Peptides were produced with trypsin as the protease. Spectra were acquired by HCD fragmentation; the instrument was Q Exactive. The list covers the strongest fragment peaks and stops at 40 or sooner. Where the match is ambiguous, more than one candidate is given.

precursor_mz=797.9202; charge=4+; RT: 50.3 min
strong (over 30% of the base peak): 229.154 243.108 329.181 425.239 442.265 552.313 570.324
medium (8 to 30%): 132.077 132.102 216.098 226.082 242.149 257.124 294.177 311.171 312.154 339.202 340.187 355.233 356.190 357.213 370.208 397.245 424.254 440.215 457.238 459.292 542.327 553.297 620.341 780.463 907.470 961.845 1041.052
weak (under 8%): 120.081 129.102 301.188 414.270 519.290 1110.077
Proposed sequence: NQLLGM(+15.99)VAQHPDVLVGVRPNGLEDTPQFK
Assignment confidence: 0.90
Formula: C140H226N40O43S
Share of listed intensity explained: 18%
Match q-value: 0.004
Neutral mass: 3187.652 Da
Peak assignments: b2 at 243.108, y19(2+) at 1041.052, b3 at 356.190, b2-NH3 at 226.082, y25(3+) at 907.470, y5 at 620.341, y2 at 294.177, y1-H2O at 129.102, y4 at 519.290, immonium F at 120.081